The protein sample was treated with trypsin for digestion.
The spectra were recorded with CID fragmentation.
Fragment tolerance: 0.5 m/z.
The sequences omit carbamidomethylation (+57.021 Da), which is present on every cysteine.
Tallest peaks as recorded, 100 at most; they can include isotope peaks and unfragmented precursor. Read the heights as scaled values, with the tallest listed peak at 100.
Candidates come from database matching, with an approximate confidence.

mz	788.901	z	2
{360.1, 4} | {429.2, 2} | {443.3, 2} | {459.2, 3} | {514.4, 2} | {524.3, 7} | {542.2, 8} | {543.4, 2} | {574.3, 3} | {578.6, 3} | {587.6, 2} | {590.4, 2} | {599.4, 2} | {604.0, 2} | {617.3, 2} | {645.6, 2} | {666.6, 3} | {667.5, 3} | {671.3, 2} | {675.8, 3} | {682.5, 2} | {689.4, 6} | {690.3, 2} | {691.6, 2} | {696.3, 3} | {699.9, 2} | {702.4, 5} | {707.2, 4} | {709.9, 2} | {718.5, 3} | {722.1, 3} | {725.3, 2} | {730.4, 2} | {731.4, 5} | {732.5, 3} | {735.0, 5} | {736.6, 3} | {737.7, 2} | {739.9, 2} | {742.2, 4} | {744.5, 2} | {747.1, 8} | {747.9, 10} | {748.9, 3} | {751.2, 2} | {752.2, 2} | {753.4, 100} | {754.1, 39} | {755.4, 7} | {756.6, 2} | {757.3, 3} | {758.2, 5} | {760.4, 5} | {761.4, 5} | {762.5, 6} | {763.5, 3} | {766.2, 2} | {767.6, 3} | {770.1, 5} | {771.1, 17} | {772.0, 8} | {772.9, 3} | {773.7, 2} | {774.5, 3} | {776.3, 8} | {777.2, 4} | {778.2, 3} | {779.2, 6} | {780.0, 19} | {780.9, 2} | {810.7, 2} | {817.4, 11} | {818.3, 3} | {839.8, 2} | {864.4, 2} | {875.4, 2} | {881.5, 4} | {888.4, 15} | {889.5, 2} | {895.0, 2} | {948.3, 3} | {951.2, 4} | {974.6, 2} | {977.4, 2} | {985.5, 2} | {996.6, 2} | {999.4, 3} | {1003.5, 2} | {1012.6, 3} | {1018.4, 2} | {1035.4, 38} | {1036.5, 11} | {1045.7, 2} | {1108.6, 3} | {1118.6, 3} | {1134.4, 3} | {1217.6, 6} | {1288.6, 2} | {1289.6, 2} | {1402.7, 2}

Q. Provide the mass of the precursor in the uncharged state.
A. Take the m/z, subtract 1.00728, multiply what remains by 2, and you get 1575.787 Da.

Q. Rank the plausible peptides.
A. LLDTVFADQDVANR
How sure: 99%

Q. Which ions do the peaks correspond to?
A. {"360.1": "y3", "459.2": "y4", "524.3": "b5-H2O", "542.2": "b5", "543.4": "b5 isotope", "574.3": "y5", "671.3": "b6-H2O", "675.8": "y12++", "689.4": "b6", "690.3": "b6 isotope", "702.4": "y6", "760.4": "b7", "780.0": "parent-H2O++", "817.4": "y7", "818.3": "y7 isotope", "875.4": "b8", "888.4": "y8", "889.5": "y8 isotope", "1003.5": "b9", "1035.4": "y9", "1036.5": "y9 isotope", "1118.6": "b10", "1402.7": "b13"}

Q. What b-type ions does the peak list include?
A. b5, b6, b7, b8, b9, b10 and b13.

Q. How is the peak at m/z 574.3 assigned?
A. The peak at m/z 574.3 is y5: the last 5 residues (DVANR), charge 1+.

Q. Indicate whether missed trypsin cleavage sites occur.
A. No site was missed.